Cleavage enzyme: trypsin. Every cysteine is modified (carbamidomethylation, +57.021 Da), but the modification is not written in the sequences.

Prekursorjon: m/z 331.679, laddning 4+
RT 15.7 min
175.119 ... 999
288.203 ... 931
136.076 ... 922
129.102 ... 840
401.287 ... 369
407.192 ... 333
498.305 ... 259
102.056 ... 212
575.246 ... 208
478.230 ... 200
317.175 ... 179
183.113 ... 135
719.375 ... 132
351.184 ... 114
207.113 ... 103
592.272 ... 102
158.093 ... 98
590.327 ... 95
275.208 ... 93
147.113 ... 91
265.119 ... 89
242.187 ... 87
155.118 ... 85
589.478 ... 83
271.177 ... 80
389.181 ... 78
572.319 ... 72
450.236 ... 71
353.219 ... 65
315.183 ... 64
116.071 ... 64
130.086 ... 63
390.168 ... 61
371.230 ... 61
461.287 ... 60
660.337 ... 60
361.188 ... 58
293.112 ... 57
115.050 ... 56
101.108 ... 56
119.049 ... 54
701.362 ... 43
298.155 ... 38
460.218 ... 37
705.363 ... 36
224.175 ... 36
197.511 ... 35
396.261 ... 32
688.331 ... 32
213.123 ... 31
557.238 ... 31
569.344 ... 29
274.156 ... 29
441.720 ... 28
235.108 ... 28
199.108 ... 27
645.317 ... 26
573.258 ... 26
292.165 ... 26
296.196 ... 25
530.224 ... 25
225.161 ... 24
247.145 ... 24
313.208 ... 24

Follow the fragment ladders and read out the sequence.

Neutral precursor mass: 1322.687 Da, from m/z 331.679 at charge 4+.

The y ions, taken from the C-terminus, build up from water plus a proton (19.018):
y1 147.113: +128.095 = K
y2 275.208: +128.095 = K
y3 461.287: +186.079 = W
y4 590.327: +129.040 = E
y5 719.375: +129.048 = E
End of the y ladder to MH+: 604.32 = a gap that this step does not resolve

b-ion ladder, read starting at the N-terminus, from a single proton (1.007):
b2 242.187: +241.180 = maybe K + L/I; order not shown
b3 371.230: +129.043 = E

Given the precursor mass, the b ion at 371.230 and the y ion at 719.375 break bonds that are 234.10 apart: maybe A + Y, or F + S, or H + P; order not shown

These steps get as far as <gap 241.180>E<gap 234.10>EEWKK, leaving the gaps open.

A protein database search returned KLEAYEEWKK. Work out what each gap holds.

241.180: KL, 241.179 by calculation
234.10: AY, 234.100 by calculation
Peptide mass: 1322.687 Da (calculated).

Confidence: 99%
Annotated peaks: {"y1": 147.113, "y2": 275.208, "y3": 461.287, "y4": 590.327, "y5": 719.375, "y6^2": 441.720, "b2": 242.187, "b3": 371.230, "y1-18": 129.102, "y1-17": 130.086, "y4-18": 572.319, "y5-18": 701.362, "y5-18^2": 351.184, "b2-18": 224.175, "b2-17": 225.161, "b3-18": 353.219, "b4-17^2": 213.123, "a1": 101.108, "imm E": 102.056, "imm Y": 136.076}
Likely interfering peptide: KYDANLIR [z=3] - y1 175.119, y2 288.203, b2 292.165, y3 401.287, b3 407.192, b4 478.230, b5 592.272